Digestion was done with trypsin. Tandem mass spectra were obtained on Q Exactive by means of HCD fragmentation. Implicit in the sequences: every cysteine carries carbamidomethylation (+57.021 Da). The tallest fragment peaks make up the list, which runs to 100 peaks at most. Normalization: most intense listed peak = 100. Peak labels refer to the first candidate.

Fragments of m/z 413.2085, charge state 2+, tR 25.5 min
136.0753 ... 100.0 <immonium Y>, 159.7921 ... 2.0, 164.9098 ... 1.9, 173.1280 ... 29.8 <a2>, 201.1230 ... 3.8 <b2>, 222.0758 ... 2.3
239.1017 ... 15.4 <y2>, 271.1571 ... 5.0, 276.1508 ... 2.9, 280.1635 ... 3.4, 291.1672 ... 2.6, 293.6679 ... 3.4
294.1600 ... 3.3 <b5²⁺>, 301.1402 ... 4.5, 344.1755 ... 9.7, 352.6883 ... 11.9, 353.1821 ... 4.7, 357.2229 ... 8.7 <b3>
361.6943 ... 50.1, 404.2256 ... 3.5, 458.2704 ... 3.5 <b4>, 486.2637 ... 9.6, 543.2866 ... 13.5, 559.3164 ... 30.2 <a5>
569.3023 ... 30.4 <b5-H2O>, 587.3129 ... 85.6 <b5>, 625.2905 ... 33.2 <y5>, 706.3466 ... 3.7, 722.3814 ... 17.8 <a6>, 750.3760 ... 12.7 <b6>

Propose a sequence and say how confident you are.
SLRTEYG
Chance of being right: 95%

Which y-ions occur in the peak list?
y2 and y5.

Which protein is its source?
Delta-1-pyrroline-5-carboxylate synthase (Aldh18a1, Q9Z110), residues 663 to 669.